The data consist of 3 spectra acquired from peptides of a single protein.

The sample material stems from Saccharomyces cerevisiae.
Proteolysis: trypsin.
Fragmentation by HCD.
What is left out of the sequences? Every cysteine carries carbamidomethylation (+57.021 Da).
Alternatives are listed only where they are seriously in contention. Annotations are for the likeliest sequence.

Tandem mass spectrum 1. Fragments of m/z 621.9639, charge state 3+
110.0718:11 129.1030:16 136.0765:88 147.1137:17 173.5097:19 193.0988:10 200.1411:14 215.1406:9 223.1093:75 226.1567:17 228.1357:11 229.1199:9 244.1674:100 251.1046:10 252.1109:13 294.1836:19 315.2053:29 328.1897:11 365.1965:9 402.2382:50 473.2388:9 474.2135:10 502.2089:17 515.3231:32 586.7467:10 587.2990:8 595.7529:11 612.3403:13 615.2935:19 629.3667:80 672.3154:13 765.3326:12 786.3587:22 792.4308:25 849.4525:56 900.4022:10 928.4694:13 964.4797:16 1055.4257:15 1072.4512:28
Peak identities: 147.1137 -> y1; 244.1674 -> y2; 315.2053 -> y3; 402.2382 -> y4; 515.3231 -> y5; 629.3667 -> y6; 792.4308 -> y7; 849.4525 -> y8; 964.4797 -> y9; 251.1046 -> b2; 502.2089 -> b4; 615.2935 -> b5; 672.3154 -> b6; 786.3587 -> b7; 900.4022 -> b8; 1072.4512 -> b10; 129.1030 -> y1-H2O; 226.1567 -> y2-H2O; 612.3403 -> y6-NH3; 1055.4257 -> b10-NH3; 223.1093 -> a2; 474.2135 -> a4; 587.2990 -> a5; 200.1411 -> int. NL-CO; 228.1357 -> int. NL; 252.1109 -> int. NH; 365.1965 -> int. NHL; 110.0718 -> H immonium; 136.0765 -> Y immonium
Peptide call: SYNHLGNNDGYNLSAPK
Estimated confidence: confident

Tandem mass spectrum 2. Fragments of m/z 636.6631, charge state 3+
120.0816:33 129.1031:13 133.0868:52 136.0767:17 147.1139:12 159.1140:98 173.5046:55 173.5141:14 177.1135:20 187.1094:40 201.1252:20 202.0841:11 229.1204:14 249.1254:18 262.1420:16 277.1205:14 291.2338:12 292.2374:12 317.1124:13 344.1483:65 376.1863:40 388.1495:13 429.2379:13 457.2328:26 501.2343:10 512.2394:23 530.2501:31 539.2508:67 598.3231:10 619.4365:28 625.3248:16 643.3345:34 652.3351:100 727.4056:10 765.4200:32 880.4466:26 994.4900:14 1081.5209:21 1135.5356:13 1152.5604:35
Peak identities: 147.1139 -> y1; 262.1420 -> y2; 376.1863 -> y3; 539.2508 -> y4; 652.3351 -> y5; 765.4200 -> y6; 880.4466 -> y7; 994.4900 -> y8; 1081.5209 -> y9; 1152.5604 -> y10; 187.1094 -> b2; 530.2501 -> b5; 643.3345 -> b6; 129.1031 -> y1-H2O; 1135.5356 -> y10-NH3; 512.2394 -> b5-H2O; 625.3248 -> b6-H2O; 159.1140 -> a2; 201.1252 -> int. ID-CO; 202.0841 -> int. SN; 229.1204 -> int. ID; 317.1124 -> int. SND; 344.1483 -> int. IDD; 388.1495 -> int. ASND; 457.2328 -> int. IDDI; 136.0767 -> Y immonium
Peptide call: SVIDDIIASNDILYNDK
Estimated confidence: confident

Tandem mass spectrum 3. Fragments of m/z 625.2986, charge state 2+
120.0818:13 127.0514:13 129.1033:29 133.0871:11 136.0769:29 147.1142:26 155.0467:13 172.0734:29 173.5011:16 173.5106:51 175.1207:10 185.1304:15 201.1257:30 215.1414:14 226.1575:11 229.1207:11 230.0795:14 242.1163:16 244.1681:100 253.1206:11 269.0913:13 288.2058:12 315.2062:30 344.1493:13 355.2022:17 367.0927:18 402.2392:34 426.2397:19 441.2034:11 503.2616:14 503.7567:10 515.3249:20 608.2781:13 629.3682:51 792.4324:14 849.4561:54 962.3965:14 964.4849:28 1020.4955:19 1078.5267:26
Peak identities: 147.1142 -> y1; 244.1681 -> y2; 315.2062 -> y3; 402.2392 -> y4; 515.3249 -> y5; 629.3682 -> y6; 792.4324 -> y7; 849.4561 -> y8; 964.4849 -> y9; 1078.5267 -> y10; 172.0734 -> b2; 129.1033 -> y1-H2O; 226.1575 -> y2-H2O; 155.0467 -> b2-NH3; 269.0913 -> b3-NH3; 201.1257 -> int. LS; 230.0795 -> int. ND; 136.0769 -> Y immonium
Peptide call: GNNDGYNLSAPK
Estimated confidence: confident

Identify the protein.
Inositol-3-phosphate synthase (INO1, P11986).

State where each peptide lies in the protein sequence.
SYNHLGNNDGYNLSAPK (348-364), GNNDGYNLSAPK (353-364), SVIDDIIASNDILYNDK (375-391).

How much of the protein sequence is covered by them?
34 out of 533 residues (6%).